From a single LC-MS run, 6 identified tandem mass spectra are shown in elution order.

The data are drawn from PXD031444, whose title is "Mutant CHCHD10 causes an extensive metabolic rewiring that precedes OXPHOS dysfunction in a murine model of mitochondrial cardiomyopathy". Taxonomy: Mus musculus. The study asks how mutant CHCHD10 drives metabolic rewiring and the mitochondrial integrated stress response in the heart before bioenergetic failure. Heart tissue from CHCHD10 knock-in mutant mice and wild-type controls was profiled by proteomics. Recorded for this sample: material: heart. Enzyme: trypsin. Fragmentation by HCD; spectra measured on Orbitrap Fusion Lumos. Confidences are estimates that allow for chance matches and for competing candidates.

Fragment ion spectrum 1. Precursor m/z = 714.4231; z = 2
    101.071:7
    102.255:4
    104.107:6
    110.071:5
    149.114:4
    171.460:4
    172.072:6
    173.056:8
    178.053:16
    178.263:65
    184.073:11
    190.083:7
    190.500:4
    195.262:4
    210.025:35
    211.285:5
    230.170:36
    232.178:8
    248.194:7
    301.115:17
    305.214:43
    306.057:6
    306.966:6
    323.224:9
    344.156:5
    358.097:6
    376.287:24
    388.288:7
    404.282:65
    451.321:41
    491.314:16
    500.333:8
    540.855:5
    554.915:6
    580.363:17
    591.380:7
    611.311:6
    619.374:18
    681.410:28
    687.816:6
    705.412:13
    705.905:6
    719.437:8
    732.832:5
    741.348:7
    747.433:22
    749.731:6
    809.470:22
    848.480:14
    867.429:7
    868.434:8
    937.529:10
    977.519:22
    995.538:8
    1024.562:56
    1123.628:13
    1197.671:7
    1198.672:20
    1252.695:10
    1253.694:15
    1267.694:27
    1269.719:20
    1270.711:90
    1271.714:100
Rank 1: (tmtpro)-VSQQTEK(tmtpro) (prob. 0.99)
Cleavages seen: 6 of 6
Species: Mus musculus
Observed mass: 1426.832 Da
Fragment ions:
ion	m/z
y1	451.32
y2	580.36
y3	681.41
y4	809.47
y5	937.53
y6	1024.56
b1	404.28
b2	491.31
b3	619.37
b4	747.43
b5	848.48
b6	977.52
a1	376.29
a3	591.38
a4	719.44
prec-H2O²⁺	705.41
prec-NH3²⁺	705.91
internal SQQ	344.16
immonium Q	101.07
cleaved tag	305.21

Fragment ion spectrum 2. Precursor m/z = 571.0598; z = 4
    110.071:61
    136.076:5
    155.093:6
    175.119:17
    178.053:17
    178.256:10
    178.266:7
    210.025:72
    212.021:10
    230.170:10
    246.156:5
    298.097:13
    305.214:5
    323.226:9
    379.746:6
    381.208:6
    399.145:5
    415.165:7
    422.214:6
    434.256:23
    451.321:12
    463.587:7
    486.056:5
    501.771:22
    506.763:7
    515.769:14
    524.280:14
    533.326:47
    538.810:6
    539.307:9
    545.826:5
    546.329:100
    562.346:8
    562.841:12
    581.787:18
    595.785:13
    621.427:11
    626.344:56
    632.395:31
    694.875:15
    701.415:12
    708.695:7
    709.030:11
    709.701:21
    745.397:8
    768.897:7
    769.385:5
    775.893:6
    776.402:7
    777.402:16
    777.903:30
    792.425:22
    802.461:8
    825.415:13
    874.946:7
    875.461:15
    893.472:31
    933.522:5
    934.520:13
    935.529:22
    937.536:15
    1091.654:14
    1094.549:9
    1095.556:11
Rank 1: (tmtpro)-EVVC(cam)THC(cam)PTGTAGK(tmtpro)R (prob. 0.99)
Cleavages seen: 8 of 14
Species: Mus musculus
Observed mass: 2280.210 Da
Fragment ions:
ion	m/z
y1	175.12
y8	1091.65
y8²⁺	546.33
y9²⁺	626.34
y10²⁺	694.88
y10³⁺	463.59
y11²⁺	745.40
y12²⁺	825.42
y13²⁺	874.95
b1	434.26
b2	533.33
b3	632.40
b4	792.43
b5	893.47
b6²⁺	515.77
b7²⁺	595.79
b5-H2O	875.46
b6-H2O²⁺	506.76
internal HC(cam)	298.10
internal C(cam)TH	399.15
immonium H	110.07
cleaved tag	305.21

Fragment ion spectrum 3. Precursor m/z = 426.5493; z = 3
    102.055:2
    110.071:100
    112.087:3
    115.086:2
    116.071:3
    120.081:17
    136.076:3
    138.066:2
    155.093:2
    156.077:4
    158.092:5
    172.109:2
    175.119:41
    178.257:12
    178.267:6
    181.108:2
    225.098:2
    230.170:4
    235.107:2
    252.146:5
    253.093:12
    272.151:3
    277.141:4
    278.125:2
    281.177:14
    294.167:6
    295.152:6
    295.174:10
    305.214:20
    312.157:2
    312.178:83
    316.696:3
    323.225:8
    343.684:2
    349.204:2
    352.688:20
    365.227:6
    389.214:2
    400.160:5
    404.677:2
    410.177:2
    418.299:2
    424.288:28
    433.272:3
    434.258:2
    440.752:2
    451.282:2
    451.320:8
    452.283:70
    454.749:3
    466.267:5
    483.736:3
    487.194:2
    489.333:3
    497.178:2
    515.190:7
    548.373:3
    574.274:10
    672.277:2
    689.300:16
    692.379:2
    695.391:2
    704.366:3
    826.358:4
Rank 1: (tmtpro)-FHDFDHR (prob. 0.98)
Cleavages seen: 5 of 6
Observed mass: 1276.626 Da
Fragment ions:
ion	m/z
y1	175.12
y2	312.18
y4	574.27
y5	689.30
y6	826.36
b1	452.28
b2²⁺	295.17
b3	704.37
b3²⁺	352.69
b5²⁺	483.74
y1-NH3	158.09
y2-H2O	294.17
y2-NH3	295.15
y3-NH3	410.18
y5-NH3	672.28
y6-H2O²⁺	404.68
b3-H2O²⁺	343.68
a1	424.29
internal HD-CO	225.10
internal HD	253.09
internal HDF	400.16
internal HDFD	515.19
immonium H	110.07
immonium R-NH3	112.09
immonium F	120.08
cleaved tag	305.21

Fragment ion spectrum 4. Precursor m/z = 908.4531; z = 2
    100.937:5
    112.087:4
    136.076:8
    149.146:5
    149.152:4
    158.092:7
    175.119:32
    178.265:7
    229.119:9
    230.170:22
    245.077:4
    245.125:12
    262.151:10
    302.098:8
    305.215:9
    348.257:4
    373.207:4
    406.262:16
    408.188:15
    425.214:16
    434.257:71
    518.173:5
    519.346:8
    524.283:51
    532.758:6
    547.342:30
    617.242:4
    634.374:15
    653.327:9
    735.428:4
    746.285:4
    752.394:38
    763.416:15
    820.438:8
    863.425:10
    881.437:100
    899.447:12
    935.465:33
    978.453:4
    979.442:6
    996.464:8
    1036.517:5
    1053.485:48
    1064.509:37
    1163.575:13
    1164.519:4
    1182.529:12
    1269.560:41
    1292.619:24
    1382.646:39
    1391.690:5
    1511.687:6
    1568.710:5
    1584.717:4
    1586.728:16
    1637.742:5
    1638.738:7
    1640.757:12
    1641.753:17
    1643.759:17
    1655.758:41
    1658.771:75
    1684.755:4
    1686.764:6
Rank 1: (tmtpro)-EISEGDEVEVYSR (prob. 0.99)
Cleavages seen: 12 of 12
Species: Mus musculus
Observed mass: 1814.892 Da
Fragment ions:
ion	m/z
y1	175.12
y2	262.15
y3	425.21
y4	524.28
y5	653.33
y6	752.39
y7	881.44
y8	996.46
y9	1053.49
y10	1182.53
y11	1269.56
y12	1382.65
b1	434.26
b2	547.34
b3	634.37
b4	763.42
b5	820.44
b6	935.47
b7	1064.51
b8	1163.58
b9	1292.62
b10	1391.69
y1-NH3	158.09
y2-NH3	245.13
y3-NH3	408.19
y7-H2O	863.43
y8-H2O	978.45
y8-NH3	979.44
y10-H2O	1164.52
a1	406.26
a2	519.35
a7	1036.52
prec-H2O²⁺	899.45
internal EV	229.12
internal DE	245.08
internal EGD	302.10
immonium R-NH3	112.09
immonium Y	136.08
cleaved tag	305.22

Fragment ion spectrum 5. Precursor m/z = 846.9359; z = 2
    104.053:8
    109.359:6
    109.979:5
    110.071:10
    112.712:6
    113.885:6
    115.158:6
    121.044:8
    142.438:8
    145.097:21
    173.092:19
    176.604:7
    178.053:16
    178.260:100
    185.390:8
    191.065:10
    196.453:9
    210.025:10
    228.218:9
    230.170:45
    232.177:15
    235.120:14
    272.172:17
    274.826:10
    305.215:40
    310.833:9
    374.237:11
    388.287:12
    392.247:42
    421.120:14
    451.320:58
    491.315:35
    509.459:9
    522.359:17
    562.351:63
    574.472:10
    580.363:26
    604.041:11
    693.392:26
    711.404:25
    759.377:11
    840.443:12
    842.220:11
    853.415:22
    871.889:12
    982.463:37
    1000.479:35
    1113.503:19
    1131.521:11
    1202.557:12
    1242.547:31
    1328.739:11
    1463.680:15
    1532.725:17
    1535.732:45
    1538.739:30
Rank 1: (tmtpro)-SVAMC(cam)EMEK(tmtpro) (prob. 0.99)
Cleavages seen: 8 of 8
Species: Mus musculus
Observed mass: 1691.857 Da
Fragment ions:
ion	m/z
y1	451.32
y2	580.36
y3	711.40
y4	840.44
y5	1000.48
y6	1131.52
y7	1202.56
b1	392.25
b2	491.32
b3	562.35
b4	693.39
b5	853.42
b6	982.46
b7	1113.50
b8	1242.55
internal MC(cam)E	421.12
immonium M	104.05
cleaved tag	305.22

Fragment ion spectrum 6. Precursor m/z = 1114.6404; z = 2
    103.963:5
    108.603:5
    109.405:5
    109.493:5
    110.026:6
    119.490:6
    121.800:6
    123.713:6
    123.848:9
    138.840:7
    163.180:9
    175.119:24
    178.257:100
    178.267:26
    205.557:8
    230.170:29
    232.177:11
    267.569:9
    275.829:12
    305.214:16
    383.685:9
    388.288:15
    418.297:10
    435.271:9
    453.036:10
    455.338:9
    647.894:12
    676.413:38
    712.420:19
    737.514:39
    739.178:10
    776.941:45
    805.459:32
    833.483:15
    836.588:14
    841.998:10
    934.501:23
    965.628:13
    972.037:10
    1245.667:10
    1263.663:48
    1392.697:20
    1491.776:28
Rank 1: (tmtpro)-K(tmtpro)VESLEEEIQFLR (prob. 0.99)
Cleavages seen: 9 of 12
Species: Mus musculus
Observed mass: 2227.266 Da
Fragment ions:
ion	m/z
y1	175.12
y3	435.27
y5	676.41
y6	805.46
y7	934.50
y10	1263.66
y11	1392.70
y12	1491.78
b1	737.51
b2	836.59
b3	965.63
b6²⁺	647.89
b7²⁺	712.42
b8²⁺	776.94
b9²⁺	833.48
y10-H2O	1245.67
cleaved tag	305.21